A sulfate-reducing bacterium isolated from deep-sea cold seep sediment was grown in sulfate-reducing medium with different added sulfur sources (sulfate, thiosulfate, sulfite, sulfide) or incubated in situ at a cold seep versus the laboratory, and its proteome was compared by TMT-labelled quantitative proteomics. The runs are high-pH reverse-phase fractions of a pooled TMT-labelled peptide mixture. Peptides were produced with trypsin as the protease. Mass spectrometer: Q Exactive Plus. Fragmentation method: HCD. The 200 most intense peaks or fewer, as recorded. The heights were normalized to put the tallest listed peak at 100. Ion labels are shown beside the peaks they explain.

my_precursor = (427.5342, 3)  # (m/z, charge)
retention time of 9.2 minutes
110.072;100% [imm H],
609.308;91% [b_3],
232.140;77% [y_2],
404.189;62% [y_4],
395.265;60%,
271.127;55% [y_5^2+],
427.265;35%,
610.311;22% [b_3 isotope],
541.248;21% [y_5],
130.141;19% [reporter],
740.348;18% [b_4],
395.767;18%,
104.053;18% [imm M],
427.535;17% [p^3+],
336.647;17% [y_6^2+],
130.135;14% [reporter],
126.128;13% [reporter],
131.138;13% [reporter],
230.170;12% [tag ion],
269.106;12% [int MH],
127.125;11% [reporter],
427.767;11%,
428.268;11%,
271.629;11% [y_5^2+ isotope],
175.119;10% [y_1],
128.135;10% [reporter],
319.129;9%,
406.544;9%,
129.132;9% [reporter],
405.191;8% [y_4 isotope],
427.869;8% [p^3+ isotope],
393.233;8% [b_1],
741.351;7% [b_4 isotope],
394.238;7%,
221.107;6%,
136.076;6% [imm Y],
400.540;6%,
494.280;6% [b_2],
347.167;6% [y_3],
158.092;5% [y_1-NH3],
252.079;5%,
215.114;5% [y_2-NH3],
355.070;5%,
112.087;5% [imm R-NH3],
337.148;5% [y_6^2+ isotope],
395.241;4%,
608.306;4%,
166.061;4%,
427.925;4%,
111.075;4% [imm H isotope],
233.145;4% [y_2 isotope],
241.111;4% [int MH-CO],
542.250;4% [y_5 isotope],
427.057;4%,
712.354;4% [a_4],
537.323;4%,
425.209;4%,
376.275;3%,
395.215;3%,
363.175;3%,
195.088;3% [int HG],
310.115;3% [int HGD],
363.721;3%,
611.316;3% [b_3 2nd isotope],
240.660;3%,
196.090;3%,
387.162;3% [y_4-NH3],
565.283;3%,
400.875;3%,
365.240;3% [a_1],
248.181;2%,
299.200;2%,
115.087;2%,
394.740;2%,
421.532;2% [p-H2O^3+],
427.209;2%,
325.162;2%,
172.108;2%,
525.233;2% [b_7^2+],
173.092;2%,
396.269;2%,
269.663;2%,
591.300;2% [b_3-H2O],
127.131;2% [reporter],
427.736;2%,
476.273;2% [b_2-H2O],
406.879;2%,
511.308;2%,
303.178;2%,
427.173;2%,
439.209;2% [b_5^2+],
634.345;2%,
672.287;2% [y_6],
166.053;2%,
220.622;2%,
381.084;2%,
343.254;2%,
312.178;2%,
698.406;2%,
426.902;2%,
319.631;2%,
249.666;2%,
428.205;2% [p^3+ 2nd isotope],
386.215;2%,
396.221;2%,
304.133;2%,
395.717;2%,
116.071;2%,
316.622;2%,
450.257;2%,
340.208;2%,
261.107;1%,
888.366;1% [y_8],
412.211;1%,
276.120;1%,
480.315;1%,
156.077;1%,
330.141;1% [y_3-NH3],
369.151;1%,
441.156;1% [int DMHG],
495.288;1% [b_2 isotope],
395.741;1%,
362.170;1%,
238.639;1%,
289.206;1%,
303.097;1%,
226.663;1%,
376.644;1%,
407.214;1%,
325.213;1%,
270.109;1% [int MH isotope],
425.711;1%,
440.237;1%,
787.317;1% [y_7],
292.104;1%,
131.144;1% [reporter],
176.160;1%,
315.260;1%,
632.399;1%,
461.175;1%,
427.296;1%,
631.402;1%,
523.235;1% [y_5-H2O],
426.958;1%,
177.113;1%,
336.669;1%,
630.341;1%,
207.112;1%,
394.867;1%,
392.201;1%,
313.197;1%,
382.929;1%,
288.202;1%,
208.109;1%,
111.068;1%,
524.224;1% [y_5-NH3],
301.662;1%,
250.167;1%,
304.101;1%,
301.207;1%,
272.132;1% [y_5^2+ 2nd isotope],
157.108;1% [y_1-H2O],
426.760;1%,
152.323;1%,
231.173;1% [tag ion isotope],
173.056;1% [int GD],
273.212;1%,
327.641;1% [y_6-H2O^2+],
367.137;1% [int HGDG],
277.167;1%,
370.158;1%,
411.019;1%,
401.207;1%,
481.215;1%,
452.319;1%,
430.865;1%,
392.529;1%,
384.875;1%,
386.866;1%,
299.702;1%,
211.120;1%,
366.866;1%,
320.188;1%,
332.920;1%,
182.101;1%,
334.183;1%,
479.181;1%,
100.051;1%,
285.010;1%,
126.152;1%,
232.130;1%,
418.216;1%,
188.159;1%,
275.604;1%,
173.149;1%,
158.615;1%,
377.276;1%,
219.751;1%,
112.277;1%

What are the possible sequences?
[TMT6plex]-YTDMHGDGR 99%

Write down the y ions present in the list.
y1, y2, y3, y4, y5, y6, y7 and y8.

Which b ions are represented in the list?
b1, b2, b3, b4, b5 and b7.